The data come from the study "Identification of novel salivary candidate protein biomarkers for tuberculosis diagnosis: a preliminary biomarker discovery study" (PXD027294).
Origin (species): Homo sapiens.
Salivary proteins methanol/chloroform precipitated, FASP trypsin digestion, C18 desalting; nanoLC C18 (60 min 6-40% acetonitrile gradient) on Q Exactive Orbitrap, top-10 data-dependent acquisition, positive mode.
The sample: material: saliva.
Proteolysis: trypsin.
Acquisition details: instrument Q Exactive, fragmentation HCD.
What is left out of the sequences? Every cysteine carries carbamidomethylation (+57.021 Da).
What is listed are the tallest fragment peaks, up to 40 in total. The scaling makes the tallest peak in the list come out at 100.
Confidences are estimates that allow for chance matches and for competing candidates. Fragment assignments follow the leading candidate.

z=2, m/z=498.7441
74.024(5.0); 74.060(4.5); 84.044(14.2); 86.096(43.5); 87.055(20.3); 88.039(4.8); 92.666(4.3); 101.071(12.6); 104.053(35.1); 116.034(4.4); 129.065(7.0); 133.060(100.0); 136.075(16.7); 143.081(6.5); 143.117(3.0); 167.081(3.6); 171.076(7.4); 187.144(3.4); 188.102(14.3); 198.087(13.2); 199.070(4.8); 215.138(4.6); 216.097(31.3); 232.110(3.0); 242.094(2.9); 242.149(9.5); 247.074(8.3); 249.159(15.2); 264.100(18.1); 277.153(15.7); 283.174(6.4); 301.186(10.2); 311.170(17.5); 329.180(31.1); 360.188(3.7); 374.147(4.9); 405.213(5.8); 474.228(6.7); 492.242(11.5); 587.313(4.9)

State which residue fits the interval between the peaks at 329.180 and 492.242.
The gap equals 163.062 and corresponds to tyrosine (Y), which has a residue mass of 163.063.

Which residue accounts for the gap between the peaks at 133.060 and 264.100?
Between the peaks lies a gap of 131.040, matching methionine (M), for which the residue mass is 131.040.

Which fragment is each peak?
133.060 y1+, 264.100 y2+, 216.097 b2+, 329.180 b3+, 492.242 b4+, 116.034 y1-NH3+, 247.074 y2-NH3+, 374.147 y3-H2O+, 198.087 b2-H2O+, 199.070 b2-NH3+, 311.170 b3-H2O+, 474.228 b4-H2O+, 587.313 b5-H2O+, 87.055 a1+, 188.102 a2+, 301.186 a3+, 187.144 TL-CO internal, 215.138 TL internal, 242.149 LQ internal, 249.159 LY-CO internal, 277.153 LY internal, 405.213 YLQ internal, 74.060 imm. T, 84.044 imm. Q-NH3, 86.096 imm. L/I, 101.071 imm. Q, 104.053 imm. M, 136.075 imm. Y

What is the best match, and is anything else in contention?
NTLYLQMN (secure)